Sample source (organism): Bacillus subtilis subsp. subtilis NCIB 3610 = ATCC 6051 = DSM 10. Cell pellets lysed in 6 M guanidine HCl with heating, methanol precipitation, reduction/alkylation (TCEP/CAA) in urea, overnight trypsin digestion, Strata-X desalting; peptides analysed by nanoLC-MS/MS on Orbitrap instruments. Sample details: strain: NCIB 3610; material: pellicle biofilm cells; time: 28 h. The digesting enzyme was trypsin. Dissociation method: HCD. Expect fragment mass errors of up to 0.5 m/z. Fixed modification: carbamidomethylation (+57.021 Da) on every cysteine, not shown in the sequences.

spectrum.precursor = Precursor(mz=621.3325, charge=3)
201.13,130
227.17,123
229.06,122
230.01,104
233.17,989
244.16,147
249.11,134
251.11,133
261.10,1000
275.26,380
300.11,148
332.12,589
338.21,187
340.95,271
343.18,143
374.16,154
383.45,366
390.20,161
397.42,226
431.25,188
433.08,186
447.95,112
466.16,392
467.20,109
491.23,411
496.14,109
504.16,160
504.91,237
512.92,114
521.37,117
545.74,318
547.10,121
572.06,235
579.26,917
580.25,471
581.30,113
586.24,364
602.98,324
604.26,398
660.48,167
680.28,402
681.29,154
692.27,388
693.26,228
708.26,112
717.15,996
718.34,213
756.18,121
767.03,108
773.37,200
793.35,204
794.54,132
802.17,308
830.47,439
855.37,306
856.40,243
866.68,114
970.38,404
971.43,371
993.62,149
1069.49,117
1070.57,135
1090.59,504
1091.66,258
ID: LADKHDIVDYILQYR (firm)
Mods: none
Elemental formula: C85H132N22O25
Monoisotopic mass: 1860.9734 Da
Error: +1.2 ppm
Residues the ladder does not order: L1-D3, K4-D6, Y14-R15
Peak identities:
b(3) 300.11
y(2) 338.21
b(7)++ 397.42
y(3) 466.16
y(3) 13C 467.20
b(9)++ 504.16
y(4) 579.26
y(4) 13C 580.25
b(10)++ 586.24
b(6) 680.28
b(6) 13C 681.29
y(5) 692.27
y(5) 13C 693.26
b(7) 793.35
b(7) 13C 794.54
y(6) 855.37
y(7) 970.38
y(8) 1069.49